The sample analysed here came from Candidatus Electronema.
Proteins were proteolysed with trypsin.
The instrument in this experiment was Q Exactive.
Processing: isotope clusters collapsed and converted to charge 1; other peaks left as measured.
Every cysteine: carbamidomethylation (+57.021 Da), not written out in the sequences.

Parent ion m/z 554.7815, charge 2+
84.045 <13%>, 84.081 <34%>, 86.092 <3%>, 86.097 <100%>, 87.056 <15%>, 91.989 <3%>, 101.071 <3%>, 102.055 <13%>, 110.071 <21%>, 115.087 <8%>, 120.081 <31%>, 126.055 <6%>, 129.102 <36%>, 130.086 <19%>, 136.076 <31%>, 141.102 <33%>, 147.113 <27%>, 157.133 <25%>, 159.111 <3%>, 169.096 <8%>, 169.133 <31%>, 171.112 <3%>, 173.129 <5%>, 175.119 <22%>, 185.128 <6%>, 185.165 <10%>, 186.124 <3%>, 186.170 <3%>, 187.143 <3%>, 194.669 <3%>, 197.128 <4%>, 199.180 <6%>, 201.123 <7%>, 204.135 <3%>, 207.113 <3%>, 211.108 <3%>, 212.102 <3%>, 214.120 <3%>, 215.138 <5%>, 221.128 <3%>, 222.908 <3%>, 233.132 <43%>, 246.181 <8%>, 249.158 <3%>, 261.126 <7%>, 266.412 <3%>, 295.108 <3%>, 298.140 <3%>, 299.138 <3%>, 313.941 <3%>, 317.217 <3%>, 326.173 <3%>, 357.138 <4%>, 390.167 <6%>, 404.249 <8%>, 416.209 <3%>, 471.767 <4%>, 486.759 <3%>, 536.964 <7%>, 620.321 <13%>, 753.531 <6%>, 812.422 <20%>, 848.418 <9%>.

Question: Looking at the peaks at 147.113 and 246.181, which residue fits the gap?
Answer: Subtraction gives 99.068, which matches the residue mass of valine (V) (99.068).

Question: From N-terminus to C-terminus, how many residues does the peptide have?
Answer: 10 amino acid residues.

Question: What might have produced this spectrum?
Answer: M(ox)LEVTDSAVK
Match confidence: almost certain, 99%

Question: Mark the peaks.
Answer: 84.045 immonium E-H2O, 84.081 immonium K-NH3, 86.097 immonium L/I, 102.055 immonium E, 129.102 y_1-H2O, 130.086 y_1-NH3, 147.113 y_1, 197.128 b_2-CH4SO, 233.132 a_2, 246.181 y_2, 261.126 b_2, 317.217 y_3, 326.173 b_3-CH4SO, 390.167 b_3, 404.249 y_4, 416.209 y_8-NH3++, 620.321 y_6

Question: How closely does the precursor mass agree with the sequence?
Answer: The error is +0.2 ppm relative to the theoretical m/z of 554.7814.

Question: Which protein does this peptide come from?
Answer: Iron-sulfur cluster assembly accessory protein (CDV28_102223, A0A521G4Z0), residues 1 to 10.

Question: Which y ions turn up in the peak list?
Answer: y1, y2, y3, y4 and y6.

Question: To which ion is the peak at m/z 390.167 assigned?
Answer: What appears at m/z 390.167 is b_3, namely the first 3 residues (MLE), charge 1+.